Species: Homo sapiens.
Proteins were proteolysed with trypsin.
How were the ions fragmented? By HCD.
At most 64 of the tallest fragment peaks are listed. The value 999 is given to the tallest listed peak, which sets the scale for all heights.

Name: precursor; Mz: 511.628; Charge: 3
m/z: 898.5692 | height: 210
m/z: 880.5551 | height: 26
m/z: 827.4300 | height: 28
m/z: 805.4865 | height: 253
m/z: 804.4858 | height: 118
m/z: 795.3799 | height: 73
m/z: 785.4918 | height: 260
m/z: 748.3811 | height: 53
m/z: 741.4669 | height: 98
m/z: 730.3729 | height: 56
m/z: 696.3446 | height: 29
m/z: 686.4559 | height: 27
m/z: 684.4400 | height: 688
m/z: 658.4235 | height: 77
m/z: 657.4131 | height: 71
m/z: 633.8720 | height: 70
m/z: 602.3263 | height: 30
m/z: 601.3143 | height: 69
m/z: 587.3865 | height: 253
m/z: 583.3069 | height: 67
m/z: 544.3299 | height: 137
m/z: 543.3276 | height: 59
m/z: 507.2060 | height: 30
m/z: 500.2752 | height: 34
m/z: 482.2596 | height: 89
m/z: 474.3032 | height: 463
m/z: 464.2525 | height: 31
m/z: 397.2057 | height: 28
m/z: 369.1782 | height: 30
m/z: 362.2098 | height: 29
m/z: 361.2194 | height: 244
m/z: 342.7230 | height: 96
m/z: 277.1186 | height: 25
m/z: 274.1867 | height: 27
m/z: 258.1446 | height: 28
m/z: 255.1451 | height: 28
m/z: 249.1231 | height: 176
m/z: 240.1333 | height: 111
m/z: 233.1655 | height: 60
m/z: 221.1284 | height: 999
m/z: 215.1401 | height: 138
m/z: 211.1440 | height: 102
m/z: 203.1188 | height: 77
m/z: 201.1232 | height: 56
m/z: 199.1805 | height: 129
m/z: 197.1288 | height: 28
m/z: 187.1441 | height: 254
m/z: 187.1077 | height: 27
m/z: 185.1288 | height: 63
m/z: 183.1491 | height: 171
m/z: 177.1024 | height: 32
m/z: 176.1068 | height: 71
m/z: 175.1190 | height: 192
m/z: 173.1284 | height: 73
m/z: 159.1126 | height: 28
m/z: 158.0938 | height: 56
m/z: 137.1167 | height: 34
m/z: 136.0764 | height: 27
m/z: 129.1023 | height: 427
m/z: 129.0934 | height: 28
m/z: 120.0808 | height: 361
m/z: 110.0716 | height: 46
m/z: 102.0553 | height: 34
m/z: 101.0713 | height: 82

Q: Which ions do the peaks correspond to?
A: 175.1190 is y1 +R | 274.1867 is y2 +V | 361.2194 is y3 +S | 474.3032 is y4 +L | 587.3865 is y5 +L | 684.4400 is y6 +P | 342.7230 is y6^2+ | 785.4918 is y7 +T | 898.5692 is y8 +L | 249.1231 is b2 +TF | 507.2060 is b4 +EE | 748.3811 is b6 +KL | 158.0938 is y1-NH3 | 880.5551 is y8-H2O | 633.8720 is y11-H2O^2+ | 730.3729 is b6-H2O | 221.1284 is a2 | 159.1126 is internal SV-CO | 173.1284 is internal LS-CO | 183.1491 is internal PL-CO | 187.1077 is internal SV | 187.1441 is internal LT-CO | 197.1288 is internal LT-H2O | 201.1232 is internal LS | 211.1440 is internal PL | 215.1401 is internal LT | 240.1333 is internal EK-H2O | 258.1446 is internal EK | 277.1186 is internal FE | 102.0553 is imm. E | 120.0808 is imm. F

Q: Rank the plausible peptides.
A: TFEEKLTPLLSVR
Estimated probability: 99%
Runners-up: none

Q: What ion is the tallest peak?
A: The m/z 221.1284 peak is a2, meaning the first 2 residues (TF), charge 1+, minus CO.